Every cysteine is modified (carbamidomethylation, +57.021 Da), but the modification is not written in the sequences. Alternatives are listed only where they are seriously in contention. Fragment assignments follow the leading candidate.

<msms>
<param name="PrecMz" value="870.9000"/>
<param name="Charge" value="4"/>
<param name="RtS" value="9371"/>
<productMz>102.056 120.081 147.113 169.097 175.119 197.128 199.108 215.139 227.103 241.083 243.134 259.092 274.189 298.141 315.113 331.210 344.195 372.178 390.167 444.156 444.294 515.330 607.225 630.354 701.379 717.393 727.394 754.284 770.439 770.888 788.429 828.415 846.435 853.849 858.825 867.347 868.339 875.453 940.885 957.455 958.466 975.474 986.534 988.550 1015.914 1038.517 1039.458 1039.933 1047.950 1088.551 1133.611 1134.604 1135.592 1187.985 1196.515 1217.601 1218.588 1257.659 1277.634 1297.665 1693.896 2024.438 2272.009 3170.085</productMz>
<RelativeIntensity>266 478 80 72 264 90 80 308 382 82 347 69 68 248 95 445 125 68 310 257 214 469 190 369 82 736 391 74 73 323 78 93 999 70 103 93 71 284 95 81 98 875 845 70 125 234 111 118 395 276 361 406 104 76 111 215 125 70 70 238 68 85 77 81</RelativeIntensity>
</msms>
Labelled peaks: y1 at 175.119, y2 at 274.189, y3 at 331.210, y4 at 444.294, y5 at 515.330, y6 at 630.354, y7 at 717.393, y8 at 846.435, y9 at 975.474, y10 at 1088.551, y11 at 1217.601, b2 at 215.139, b18++ at 1047.950, b21++ at 1196.515, y8-H2O at 828.415, y9-H2O at 957.455, b2-H2O at 197.128, b3-H2O at 344.195, b21-NH3++ at 1187.985, int. PA at 169.097, int. EE-H2O at 241.083, int. EL at 243.134, int. EE at 259.092, int. PAE at 298.141, int. PGC at 315.113, int. ELE at 372.178, imm E at 102.056, imm F at 120.081, y9-H2O M+1 at 958.466
Candidate peptides:
1. ITFPGCFTNTCCSHPLSNPAELEESDALGVR via the M+1 peak | fairly high
Modified residues: only the fixed ones
Protein: Isopentenyl-diphosphate Delta-isomerase 1 (IDI1, Q13907)
Residues: 75-105
Measured neutral mass: 3479.571 Da (M+1 peak)

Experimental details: The material is from Homo sapiens. Recorded for this sample: material: cell line. Digestion protease: trypsin. Fragmentation technique: HCD.